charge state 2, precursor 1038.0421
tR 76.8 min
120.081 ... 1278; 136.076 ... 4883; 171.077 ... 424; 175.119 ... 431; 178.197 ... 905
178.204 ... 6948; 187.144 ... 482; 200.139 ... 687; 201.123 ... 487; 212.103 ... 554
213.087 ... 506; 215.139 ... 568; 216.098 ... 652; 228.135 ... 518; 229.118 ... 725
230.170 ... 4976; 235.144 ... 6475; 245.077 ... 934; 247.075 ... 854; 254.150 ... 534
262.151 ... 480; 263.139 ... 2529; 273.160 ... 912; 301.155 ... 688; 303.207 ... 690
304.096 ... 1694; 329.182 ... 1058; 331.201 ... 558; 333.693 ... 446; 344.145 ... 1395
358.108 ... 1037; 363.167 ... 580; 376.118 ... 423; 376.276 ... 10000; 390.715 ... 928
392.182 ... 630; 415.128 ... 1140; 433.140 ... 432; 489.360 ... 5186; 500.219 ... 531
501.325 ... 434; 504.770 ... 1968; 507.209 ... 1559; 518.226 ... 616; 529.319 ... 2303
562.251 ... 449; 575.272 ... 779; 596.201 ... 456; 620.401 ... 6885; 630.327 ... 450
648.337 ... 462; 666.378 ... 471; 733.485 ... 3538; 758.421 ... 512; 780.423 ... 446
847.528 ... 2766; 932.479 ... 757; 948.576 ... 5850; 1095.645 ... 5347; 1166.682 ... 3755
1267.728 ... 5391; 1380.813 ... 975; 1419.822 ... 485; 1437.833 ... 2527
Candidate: YVEDMGLTAFTNLMIK(tmt)
Confidence: 0.99
Alternative assignments: none close
Mods: a TMT 6/10/11-plex tag on K16 | Chemical formula: C91[13C]4H152N19[15N]O27S2 | Calculated monoisotopic mass: 2074.0682 Da | Backbone bonds with an ion: 14 of 15 | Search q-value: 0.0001 | Residues whose order the peaks leave open: Y1-V2
Interpreted peaks: {"y1": 376.28, "y2": 489.36, "y3": 620.40, "y4": 733.49, "y5": 847.53, "y6": 948.58, "y7": 1095.65, "y8": 1166.68, "y9": 1267.73, "y10": 1380.81, "y11": 1437.83, "b2": 263.14, "b3": 392.18, "b4": 507.21, "y11-H2O": 1419.82, "a2": 235.14, "LT-CO internal": 187.14, "NL-CO internal": 200.14, "VE-CO internal": 201.12, "LT internal": 215.14, "TN internal": 216.10, "NL internal": 228.14, "VE internal": 229.12, "ED internal": 245.08, "DM internal": 247.08, "DMG internal": 304.10, "TNL internal": 329.18, "VED internal": 344.15, "EDM-H2O internal": 358.11, "FTN internal": 363.17, "EDM internal": 376.12, "EDMG internal": 433.14, "imm(F)": 120.08, "imm(Y)": 136.08, "intact tag": 230.17}

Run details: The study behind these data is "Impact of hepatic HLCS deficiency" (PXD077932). Derived from Mus musculus. The sample: run type: fraction series; material: liver; genotype: Hlcs floxed; time: 24 h fasted; tmt mix: eGFP-injected control and iCre-injected Hlcs liver knockout; fraction: 10. Digest: trypsin. Tandem mass spectra were obtained on Orbitrap Fusion Lumos by means of HCD fragmentation.